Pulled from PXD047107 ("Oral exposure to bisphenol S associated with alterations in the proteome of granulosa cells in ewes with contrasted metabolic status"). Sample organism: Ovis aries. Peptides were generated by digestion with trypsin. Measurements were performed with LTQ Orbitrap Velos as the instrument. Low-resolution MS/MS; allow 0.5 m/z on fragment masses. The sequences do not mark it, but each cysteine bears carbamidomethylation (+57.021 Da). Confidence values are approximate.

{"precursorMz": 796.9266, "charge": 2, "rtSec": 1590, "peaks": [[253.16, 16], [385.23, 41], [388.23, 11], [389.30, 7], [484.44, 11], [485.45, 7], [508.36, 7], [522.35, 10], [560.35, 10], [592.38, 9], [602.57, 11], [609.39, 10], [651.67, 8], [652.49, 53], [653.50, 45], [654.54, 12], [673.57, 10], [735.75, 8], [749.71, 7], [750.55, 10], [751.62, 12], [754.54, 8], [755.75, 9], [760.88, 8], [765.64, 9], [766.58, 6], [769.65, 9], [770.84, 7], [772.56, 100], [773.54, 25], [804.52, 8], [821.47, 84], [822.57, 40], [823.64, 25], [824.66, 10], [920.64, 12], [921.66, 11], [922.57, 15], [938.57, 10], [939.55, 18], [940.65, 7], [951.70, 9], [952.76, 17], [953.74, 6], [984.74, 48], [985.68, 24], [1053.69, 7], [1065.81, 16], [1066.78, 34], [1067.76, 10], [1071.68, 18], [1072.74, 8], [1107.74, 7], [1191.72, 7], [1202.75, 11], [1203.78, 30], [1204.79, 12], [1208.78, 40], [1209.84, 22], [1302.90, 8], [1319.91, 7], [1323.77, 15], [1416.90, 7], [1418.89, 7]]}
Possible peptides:
#1 LRDHSPDVLSAQVR (confident)
Molecular formula: C67H113N23O22
Calculated mass: 1591.8431 Da
Precursor mass error: -2.8 ppm
Explained intensity: 53%
Backbone bonds with an ion: 9 of 13
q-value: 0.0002
Residues whose order the peaks leave open: L1-R2, P6-D7, S10-Q12
Fragment ions: y7+ = 772.56, b7+ = 821.47, y9+ = 984.74, b3+ = 385.23, y11+ = 1208.78, b7+ M+1 = 822.57, y7+ M+1 = 773.54, y9+ M+1 = 985.68, y11+ M+1 = 1209.84, y10+ = 1071.68, b2-NH3+ = 253.16, y12+ = 1323.77, b8+ = 920.64, b5+ = 609.39, y5+ = 560.35, b4+ = 522.35, y6+ = 673.57, b5-NH3+ = 592.38, y10+ M+1 = 1072.74, y7-H2O+ = 754.54, b7-NH3+ = 804.52, b13+ = 1418.89, y10-H2O+ = 1053.69, b9-H2O++ = 508.36, b12+ = 1319.91